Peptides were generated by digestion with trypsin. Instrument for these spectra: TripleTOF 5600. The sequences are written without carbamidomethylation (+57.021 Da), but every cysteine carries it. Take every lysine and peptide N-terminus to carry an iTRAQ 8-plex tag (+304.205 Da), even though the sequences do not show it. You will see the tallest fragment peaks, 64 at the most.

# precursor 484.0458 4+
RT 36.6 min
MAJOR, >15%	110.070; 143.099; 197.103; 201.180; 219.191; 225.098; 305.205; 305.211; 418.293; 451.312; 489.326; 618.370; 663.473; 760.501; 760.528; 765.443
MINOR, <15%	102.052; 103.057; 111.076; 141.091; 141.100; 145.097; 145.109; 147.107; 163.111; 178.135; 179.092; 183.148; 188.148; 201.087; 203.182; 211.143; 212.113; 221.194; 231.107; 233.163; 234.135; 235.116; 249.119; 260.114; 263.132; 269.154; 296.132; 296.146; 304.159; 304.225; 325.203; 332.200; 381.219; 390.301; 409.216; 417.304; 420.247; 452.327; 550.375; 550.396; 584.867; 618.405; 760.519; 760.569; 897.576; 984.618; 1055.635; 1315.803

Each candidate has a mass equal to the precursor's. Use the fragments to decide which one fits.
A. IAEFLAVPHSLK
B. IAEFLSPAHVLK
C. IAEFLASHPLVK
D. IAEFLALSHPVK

Option C. Looking at matched b and y ions, we get 9 for A, 9 for B, 13 for C and 10 for D.

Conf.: 0.99
Peak assignments:
110.07	immonium H
296.13	int. ASH
305.21	intact tag
390.30	a1
409.22	int. LASH
418.29	b1
451.31	y1
489.33	b2
550.40	y2
584.87	y8^2+
618.37	b3
663.47	y3
760.52	y4
765.44	b4
897.58	y5
984.62	y6
1055.64	y7
1315.80	y9